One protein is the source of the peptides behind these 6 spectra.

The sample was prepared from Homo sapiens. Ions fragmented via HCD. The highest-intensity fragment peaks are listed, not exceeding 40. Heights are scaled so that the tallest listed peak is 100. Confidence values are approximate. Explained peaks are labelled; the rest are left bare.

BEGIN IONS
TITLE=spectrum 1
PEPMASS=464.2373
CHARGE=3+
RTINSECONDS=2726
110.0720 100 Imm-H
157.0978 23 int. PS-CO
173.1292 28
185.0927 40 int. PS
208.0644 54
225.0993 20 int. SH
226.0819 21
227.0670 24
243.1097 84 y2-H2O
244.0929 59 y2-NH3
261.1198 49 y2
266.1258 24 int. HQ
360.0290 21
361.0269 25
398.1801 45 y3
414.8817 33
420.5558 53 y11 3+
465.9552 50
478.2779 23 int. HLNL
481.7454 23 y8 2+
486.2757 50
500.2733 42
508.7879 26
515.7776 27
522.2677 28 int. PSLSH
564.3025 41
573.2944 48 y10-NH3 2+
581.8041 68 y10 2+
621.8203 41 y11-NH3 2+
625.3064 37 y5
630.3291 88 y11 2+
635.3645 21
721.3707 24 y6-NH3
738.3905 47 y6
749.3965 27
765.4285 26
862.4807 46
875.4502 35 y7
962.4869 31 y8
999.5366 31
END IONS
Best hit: MPSLSHLNLHQN
Posterior probability: 0.99
Close rivals: none close

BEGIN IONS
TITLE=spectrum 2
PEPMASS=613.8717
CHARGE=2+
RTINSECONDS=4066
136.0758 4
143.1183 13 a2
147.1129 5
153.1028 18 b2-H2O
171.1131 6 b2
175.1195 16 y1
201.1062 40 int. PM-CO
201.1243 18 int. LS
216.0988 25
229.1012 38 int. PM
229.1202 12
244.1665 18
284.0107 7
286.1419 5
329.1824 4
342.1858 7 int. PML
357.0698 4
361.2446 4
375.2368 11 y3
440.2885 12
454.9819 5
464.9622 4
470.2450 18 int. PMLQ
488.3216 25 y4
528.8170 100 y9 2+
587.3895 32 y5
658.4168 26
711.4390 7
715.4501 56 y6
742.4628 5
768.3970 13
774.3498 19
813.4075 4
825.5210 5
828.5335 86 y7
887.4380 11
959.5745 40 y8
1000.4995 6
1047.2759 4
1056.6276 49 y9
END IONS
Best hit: VAPMLQVLSLR
Posterior probability: 0.99
Close rivals: none close

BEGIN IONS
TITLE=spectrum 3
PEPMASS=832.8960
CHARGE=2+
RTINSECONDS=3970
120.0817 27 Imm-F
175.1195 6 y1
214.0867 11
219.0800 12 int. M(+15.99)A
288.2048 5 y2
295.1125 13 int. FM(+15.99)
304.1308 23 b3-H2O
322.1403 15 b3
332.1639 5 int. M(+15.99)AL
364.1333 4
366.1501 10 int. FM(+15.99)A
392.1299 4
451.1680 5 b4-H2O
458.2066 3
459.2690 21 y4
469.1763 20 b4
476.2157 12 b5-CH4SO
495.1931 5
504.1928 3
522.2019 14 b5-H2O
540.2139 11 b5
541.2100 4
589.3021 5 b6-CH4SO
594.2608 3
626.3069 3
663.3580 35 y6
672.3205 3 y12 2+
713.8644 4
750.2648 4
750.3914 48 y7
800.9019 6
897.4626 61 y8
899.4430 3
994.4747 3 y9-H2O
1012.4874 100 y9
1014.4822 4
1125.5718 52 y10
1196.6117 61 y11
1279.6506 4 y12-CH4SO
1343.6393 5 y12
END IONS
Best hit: SSFM(+15.99)ALDFSGFGNLR
Posterior probability: 0.99
Close rivals: none close

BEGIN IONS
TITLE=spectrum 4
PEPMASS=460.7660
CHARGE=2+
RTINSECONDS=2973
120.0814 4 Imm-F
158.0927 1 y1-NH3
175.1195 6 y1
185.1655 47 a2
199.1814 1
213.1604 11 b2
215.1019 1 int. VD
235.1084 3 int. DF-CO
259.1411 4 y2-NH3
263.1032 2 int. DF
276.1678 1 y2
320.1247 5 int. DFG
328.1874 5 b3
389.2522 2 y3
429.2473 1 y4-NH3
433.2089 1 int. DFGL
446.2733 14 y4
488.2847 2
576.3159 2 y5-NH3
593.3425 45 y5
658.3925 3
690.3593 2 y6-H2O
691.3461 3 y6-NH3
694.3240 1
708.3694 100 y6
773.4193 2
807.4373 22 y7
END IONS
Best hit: IVDFGLTR
Posterior probability: 0.99
Close rivals: none close

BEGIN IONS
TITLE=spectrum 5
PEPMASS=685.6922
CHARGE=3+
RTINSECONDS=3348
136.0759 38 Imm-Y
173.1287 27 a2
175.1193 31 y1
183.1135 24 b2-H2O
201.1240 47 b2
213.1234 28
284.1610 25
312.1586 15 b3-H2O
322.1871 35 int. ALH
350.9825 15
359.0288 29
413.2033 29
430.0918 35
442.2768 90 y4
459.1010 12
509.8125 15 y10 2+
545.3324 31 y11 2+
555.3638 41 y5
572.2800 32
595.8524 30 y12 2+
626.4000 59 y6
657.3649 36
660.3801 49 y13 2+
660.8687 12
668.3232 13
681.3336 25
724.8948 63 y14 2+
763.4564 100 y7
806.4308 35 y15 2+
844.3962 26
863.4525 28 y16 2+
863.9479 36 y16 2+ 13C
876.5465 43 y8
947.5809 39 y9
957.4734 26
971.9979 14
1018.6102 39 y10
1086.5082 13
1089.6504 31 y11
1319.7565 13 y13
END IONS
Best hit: LSENYEETAAALHALPGLR
Posterior probability: 0.99
Close rivals: none close

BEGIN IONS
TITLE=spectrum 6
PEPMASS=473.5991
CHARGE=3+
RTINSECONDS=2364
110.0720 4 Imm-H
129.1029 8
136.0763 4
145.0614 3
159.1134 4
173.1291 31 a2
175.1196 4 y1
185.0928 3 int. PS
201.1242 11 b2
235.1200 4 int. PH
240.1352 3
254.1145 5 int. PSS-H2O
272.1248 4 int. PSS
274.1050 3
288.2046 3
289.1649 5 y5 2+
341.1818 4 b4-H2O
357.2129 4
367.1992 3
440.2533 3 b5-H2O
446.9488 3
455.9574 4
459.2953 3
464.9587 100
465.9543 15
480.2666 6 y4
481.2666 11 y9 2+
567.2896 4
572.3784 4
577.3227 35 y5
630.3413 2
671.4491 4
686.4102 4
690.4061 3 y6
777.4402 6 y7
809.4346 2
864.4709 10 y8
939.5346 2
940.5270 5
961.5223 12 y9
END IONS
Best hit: SLASVPSSLPPHAR
Posterior probability: 0.99
Close rivals: none close

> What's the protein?
Transforming growth factor beta activator LRRC33 (NRROS, Q86YC3).

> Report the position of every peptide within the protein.
SLASVPSSLPPHAR (47-60), LSENYEETAAALHALPGLR (117-135), IVDFGLTR (220-227), MPSLSHLNLHQN (351-362), VAPMLQVLSLR (509-519), SSFMALDFSGFGNLR (525-539).

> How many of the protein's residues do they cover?
The sequence coverage is 79 of 692 residues, equal to 11%.